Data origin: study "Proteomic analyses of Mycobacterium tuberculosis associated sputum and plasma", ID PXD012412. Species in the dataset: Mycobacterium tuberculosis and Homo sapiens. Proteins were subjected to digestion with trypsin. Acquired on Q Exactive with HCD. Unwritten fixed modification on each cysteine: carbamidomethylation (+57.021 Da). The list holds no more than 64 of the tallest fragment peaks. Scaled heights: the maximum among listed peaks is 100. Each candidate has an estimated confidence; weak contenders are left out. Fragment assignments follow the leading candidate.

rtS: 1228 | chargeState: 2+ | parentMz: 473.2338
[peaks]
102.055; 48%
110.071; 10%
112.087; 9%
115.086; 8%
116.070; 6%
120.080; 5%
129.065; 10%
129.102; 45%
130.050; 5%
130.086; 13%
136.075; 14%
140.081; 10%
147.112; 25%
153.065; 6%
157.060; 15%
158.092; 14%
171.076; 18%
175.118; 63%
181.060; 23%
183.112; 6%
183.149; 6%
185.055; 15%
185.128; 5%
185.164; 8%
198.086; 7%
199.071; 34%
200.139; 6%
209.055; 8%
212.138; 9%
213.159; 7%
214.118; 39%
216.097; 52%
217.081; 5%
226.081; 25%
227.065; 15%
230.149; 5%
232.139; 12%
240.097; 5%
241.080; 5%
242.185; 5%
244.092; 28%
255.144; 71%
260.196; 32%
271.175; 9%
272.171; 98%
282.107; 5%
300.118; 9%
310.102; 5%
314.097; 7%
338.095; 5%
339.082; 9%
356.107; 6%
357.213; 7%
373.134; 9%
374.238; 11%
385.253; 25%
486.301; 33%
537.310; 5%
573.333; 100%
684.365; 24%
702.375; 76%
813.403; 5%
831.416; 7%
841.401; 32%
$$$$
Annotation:
102.055 → imm E
112.087 → imm R-NH3
158.092 → y1-NH3
175.118 → y1
199.071 → internal-ES-H2O
216.097 → a2
217.081 → internal-ES
226.081 → b2-H2O
227.065 → b2-NH3
244.092 → b2
255.144 → y2-NH3
272.171 → y2
356.107 → b3-NH3
373.134 → b3
385.253 → y3
486.301 → y4
573.333 → y5
684.365 → y6-H2O
702.375 → y6
813.403 → y7-H2O
831.416 → y7
Candidate: NEESTIPR
Certainty: 99%
Theoretical neutral mass: 944.4563 Da
Protein: Polymeric immunoglobulin receptor (PIGR, P01833)
Location: 347-354
Neutral mass: 944.453 Da
Peptide ends: one end was not made by the enzyme